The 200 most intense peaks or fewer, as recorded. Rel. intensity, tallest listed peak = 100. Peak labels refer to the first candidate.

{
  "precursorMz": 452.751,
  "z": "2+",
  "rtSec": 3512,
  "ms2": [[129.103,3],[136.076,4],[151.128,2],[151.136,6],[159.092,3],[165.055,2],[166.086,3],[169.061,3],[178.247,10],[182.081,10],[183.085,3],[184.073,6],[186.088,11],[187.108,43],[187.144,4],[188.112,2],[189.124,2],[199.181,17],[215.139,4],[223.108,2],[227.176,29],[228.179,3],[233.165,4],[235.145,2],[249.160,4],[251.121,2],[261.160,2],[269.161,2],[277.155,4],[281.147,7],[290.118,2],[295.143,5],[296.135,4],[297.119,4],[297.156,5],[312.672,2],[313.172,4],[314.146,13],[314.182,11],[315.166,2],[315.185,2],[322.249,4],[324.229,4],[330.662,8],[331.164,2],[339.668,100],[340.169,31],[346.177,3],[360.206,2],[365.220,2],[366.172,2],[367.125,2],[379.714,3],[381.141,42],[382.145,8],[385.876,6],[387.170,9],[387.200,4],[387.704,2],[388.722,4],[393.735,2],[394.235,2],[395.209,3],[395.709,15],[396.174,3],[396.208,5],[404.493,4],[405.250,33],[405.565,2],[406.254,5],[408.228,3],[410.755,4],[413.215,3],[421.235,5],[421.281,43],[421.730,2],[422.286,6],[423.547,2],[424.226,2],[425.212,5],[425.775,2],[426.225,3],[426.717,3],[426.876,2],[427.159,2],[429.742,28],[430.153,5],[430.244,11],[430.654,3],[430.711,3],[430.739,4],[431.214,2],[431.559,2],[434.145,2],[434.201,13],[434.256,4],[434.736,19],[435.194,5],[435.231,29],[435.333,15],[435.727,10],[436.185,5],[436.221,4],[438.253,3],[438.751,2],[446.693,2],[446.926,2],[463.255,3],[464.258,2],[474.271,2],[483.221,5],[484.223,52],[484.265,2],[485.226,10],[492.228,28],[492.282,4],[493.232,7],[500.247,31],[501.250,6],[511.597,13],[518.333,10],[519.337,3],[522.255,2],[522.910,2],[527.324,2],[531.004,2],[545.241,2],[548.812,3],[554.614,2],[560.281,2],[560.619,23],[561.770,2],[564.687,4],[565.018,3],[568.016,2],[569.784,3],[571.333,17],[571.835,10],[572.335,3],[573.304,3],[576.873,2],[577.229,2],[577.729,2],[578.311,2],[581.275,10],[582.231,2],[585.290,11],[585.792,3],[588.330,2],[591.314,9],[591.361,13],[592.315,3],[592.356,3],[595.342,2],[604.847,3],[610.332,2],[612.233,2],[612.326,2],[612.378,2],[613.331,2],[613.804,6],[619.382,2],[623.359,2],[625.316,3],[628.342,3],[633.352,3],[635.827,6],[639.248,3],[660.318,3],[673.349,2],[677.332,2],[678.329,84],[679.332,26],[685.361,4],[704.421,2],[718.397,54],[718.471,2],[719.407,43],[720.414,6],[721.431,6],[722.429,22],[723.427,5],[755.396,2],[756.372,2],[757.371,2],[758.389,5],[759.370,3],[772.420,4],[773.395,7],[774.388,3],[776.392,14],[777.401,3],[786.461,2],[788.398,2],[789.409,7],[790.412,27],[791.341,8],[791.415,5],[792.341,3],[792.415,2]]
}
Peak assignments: 187.108 -> y2; 188.112 -> y2 iso1; 199.181 -> a2; 227.176 -> b2; 228.179 -> b2 iso1; 290.118 -> y3; 324.229 -> b3; 387.170 -> y4; 405.250 -> LPPP internal; 406.254 -> LPPP internal iso1; 421.281 -> b4; 422.286 -> b4 iso1; 484.223 -> y5; 485.226 -> y5 iso1; 492.228 -> PPPPC internal; 493.232 -> PPPPC internal iso1; 518.333 -> b5; 519.337 -> b5 iso1; 581.275 -> y6; 678.329 -> y7; 679.332 -> y7 iso1; 718.397 -> b7
Possible peptides:
  LLPPPPCPA | 0.99
Molecular formula: C43H69N9O10S | Calculated mass: 903.4888 Da | Explained intensity: 31% | Bond coverage: 6 of 8 | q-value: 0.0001 | Measured neutral mass: 903.487 Da

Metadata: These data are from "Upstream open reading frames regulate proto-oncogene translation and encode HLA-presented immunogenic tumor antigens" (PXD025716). Source organism: Homo sapiens. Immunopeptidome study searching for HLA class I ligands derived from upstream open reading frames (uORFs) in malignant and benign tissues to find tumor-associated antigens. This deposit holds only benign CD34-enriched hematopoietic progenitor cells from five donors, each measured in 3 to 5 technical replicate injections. Sample conditions: material: CD34-enriched hematopoietic progenitor cells from mobilized blood; clinical group: benign (no hematological malignancy); extract: HLA class I peptides (W6/32 immunoaffinity); method: nano-LC-MS/MS, Orbitrap Fusion Lumos, CID, positive. Protease digestion: not performed. Spectra were acquired by CID fragmentation.